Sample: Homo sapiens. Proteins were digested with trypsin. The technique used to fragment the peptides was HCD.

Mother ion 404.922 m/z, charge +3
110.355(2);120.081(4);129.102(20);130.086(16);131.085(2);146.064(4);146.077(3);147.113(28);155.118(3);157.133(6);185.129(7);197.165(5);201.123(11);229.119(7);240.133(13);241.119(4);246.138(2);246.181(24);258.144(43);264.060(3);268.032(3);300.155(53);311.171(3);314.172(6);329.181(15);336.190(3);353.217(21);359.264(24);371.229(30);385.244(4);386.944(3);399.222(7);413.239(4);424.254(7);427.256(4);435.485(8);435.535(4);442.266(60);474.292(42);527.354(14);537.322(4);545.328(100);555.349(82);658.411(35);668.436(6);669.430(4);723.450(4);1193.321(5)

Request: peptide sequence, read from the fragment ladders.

For precursor m/z 404.922 and charge 3+: neutral mass 1211.744 Da.

y ladder, read from the C-terminal end, beginning with water plus a proton (19.018):
y1 147.113: +128.095 = K
y2 246.181: +99.068 = V
y3 359.264: +113.083 = L/I
y4 474.292: +115.028 = D
y5 545.328: +71.036 = A
y6 658.411: +113.083 = L/I
Remainder from the last y ion to MH+: 554.34 = residues not identified by this step

Stepping through the b ions from the N-terminus, beginning from a proton (1.007):
b2 258.144: +257.137 = tentatively E + K, or R + T, order unknown
b3 371.229: +113.085 = L/I
b4 442.266: +71.037 = A
b5 555.349: +113.083 = L/I
b6 668.436: +113.087 = L/I

Combined: (257.137 Da)LALLADLVK. These steps give only the mass of each gap. L stands for leucine or isoleucine, which have the same mass.

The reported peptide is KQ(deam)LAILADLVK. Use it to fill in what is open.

257.137 = KQ(deam) (calculated 257.138)
The peptide's calculated mass is 1211.749 Da.

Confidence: 99%
Peaks accounted for: y(5) (545.328), b(5) (555.349), b(4) (442.266), internal LAD (300.155), b(2) (258.144), y(4) (474.292), y(6) (658.411), b(3) (371.229), y(1) (147.113), y(3) (359.264), y(2) (246.181), b(3)-18 (353.217), y(1)-18 (129.102), y(1)-17 (130.086), a(5) (527.354), b(2)-18 (240.133), internal DL-28 (201.123), internal DL (229.119), internal ADLV (399.222), internal LA (185.129), b(4)-18 (424.254), internal LA-28 (157.133), internal Q(deam)LA (314.172), b(6) (668.436), internal ILAD (413.239), internal Q(deam)LAI (427.256), b(2)-17 (241.119)